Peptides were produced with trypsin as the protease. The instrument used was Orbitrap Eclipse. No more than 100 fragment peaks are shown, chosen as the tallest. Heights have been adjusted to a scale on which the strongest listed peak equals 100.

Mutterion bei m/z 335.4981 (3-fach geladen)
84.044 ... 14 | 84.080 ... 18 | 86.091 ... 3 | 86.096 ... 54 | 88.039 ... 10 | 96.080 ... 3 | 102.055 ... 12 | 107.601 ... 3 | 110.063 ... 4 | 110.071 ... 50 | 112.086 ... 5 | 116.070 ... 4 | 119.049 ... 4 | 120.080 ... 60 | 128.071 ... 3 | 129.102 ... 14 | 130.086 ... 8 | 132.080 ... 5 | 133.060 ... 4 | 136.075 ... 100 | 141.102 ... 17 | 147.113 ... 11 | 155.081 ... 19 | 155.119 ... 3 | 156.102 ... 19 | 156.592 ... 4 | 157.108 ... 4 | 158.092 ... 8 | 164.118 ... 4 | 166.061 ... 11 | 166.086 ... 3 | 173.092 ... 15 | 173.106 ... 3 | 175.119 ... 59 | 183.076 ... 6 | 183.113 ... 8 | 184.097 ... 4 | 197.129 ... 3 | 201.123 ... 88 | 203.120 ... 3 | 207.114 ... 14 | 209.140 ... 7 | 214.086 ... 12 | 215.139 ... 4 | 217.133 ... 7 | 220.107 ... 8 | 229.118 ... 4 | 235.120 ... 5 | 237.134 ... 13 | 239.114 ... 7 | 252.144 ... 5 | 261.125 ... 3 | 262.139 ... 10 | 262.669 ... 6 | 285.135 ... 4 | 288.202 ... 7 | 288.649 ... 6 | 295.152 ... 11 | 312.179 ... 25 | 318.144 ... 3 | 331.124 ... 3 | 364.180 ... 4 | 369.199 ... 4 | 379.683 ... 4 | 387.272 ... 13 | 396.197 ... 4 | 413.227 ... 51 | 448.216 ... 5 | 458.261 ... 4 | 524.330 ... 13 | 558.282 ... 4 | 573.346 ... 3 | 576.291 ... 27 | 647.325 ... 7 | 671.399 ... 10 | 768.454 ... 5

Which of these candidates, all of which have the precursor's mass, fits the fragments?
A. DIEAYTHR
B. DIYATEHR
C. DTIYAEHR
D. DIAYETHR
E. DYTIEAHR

DIEAYTHR, listed as A. b and y ions matched in the spectrum: 9 for A, 4 for B, 3 for C, 6 for D and 3 for E.

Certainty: very high, 99%
Ion assignments:
imm Y 136.08
a2 201.12
y1 175.12
imm L/I 86.10
y3 413.23
imm H 110.07
y4 576.29
y2 312.18
y3++ 207.11
imm E-H2O 84.04
imm E 102.06
y2-NH3 295.15
a1 88.04
y1-NH3 158.09
y5 647.33
internal-TH 239.11
y4++ 288.65
imm R-NH3 112.09
y3-NH3 396.20
b2 229.12
y4-H2O 558.28
y1-H2O 157.11
y6-H2O++ 379.68
y2++ 156.59